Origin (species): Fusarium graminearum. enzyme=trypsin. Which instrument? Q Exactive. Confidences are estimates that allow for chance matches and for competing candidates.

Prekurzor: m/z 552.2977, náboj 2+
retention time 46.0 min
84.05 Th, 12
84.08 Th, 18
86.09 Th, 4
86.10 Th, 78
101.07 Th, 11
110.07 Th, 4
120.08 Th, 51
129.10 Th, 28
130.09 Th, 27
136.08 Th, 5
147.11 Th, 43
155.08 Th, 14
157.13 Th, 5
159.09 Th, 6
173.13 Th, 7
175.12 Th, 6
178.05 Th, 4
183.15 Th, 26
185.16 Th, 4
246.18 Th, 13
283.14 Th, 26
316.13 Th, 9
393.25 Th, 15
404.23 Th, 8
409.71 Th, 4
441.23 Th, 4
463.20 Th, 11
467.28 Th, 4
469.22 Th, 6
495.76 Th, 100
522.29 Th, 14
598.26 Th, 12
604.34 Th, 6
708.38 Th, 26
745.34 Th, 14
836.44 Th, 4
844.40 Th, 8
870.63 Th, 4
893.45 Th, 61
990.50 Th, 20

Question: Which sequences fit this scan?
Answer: LPGQWEFVK
Reliability: confident, 99%

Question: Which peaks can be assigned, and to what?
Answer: imm E-H2O = 84.05; imm K-NH3 = 84.08; imm L/I = 86.10; imm Q = 101.07; imm F = 120.08; y1-H2O = 129.10; y1-NH3 = 130.09; y1 = 147.11; PG internal = 155.08; imm W = 159.09; a2 = 183.15; y2 = 246.18; PGQ internal = 283.14; WE internal = 316.13; y3 = 393.25; y6-H2O++ = 409.71; WEF internal = 463.20; PGQW internal = 469.22; y8++ = 495.76; y4 = 522.29; PGQWE internal = 598.26; y5 = 708.38; PGQWEF internal = 745.34; y7 = 893.45; y8 = 990.50

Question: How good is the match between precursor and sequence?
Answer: Calculation gives m/z 552.2978, hence an error of -0.3 ppm.

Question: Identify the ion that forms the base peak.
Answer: Peak at m/z 495.76, assigned y8++: the last 8 residues (PGQWEFVK), charge 2+.

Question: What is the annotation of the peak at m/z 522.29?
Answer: The annotation at m/z 522.29 is y4, which stands for the last 4 residues (EFVK), charge 1+.